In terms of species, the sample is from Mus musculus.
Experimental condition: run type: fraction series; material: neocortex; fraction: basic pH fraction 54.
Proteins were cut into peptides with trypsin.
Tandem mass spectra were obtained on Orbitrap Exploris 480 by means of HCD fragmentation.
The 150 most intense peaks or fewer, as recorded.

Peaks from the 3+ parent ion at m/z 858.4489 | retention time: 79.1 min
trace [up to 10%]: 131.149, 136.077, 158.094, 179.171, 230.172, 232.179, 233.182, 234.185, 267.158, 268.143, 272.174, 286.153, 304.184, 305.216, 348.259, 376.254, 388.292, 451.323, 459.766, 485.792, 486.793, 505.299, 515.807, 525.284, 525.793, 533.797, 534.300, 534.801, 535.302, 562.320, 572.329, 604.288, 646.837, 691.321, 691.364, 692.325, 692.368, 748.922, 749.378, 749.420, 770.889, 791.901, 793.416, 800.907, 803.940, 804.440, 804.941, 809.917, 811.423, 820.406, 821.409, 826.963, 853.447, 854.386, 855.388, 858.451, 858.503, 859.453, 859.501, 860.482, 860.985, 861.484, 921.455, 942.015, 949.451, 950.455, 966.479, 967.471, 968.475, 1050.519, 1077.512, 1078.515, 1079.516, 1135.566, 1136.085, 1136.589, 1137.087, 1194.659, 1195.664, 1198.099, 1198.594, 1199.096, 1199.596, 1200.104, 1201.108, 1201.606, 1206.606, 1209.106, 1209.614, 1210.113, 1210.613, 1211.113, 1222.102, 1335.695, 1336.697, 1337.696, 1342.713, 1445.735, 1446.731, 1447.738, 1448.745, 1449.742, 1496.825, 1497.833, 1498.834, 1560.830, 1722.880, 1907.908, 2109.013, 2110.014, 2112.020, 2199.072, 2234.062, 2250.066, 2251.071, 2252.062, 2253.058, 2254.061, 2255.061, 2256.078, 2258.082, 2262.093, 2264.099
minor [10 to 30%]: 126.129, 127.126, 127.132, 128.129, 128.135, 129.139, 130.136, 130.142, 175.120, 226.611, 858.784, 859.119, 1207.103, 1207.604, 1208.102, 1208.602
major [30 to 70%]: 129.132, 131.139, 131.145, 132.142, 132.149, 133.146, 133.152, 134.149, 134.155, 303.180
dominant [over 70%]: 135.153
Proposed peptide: [TMTpro]-AEGEEEQPK[TMTpro]LYSWDQR
Probability correct: 0.99
Formula: C101[13C]14H175N25[15N]4O37
Calculated monoisotopic mass: 2572.3055 Da
Precursor mass error: +7.5 ppm
Bond coverage: 13 of 15
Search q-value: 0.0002
Protein: Protein XRP2 (Rp2, Q9EPK2)
Position in protein: 14-29
Protein's organism: Mus musculus
Identified fragments: reporter at 126.129, reporter at 127.126, reporter at 127.132, reporter at 128.129, reporter at 128.135, reporter at 129.132, reporter at 129.139, reporter at 130.136, reporter at 130.142, reporter at 131.139, reporter at 131.145, reporter at 131.149, reporter at 132.142, reporter at 132.149, reporter at 133.146, reporter at 133.152, reporter at 134.149, reporter at 134.155, reporter at 135.153, Imm-Y at 136.077, y1-NH3+ at 158.094, y1+ at 175.120, y2-NH3+ at 286.153, y2+ at 303.180, y2+ 13C at 304.184, whole tag at 305.216, a1+ at 348.259, b1+ at 376.254, b2+ at 505.299, b3+ at 562.320, y4+ at 604.288, y5+ at 691.321, b4+ at 691.364, y5+ 13C at 692.325, b4+ 13C at 692.368, y9++ at 748.922, b9++ at 803.940, y10-NH3++ at 804.440, y10-NH3++ 13C at 804.941, b5+ at 820.406, b5+ 13C at 821.409, y6+ at 854.386, y6+ 13C at 855.388, prec+++ at 858.451, b10++ at 860.482, a6+ at 921.455, b11++ at 942.015, b6+ at 949.451, b6+ 13C at 950.455, y7+ at 967.471, y7+ 13C at 968.475, b7+ at 1077.512, b7+ 13C at 1078.515, b7+ 13C2 at 1079.516, b14++ at 1136.085, b14++ 13C at 1136.589, b14++ 13C2 at 1137.087, y9+ at 1496.825